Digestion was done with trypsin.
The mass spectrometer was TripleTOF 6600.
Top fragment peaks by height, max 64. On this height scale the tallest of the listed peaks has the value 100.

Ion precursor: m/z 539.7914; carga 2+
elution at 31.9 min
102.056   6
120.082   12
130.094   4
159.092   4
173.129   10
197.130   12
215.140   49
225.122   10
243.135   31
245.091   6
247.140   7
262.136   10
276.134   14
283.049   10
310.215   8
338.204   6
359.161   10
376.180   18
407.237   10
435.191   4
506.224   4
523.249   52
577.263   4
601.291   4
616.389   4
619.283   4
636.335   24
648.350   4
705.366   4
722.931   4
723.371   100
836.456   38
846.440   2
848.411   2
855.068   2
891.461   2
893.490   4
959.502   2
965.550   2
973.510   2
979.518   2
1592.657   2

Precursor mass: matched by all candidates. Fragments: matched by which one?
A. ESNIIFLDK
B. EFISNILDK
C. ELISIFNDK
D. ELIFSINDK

C: ELISIFNDK. Number of matched b and y ions: 1 for A, 1 for B, 7 for C and 5 for D.

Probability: 0.99
Peak annotations: 723.371 [y6] | 523.249 [y4] | 215.140 [a2] | 836.456 [y7] | 243.135 [b2] | 636.335 [y5] | 376.180 [y3] | 120.082 [F immonium] | 225.122 [b2-H2O] | 359.161 [y3-NH3] | 262.136 [y2] | 102.056 [a1] | 338.204 [b3-H2O] | 506.224 [y4-NH3] | 705.366 [y6-H2O]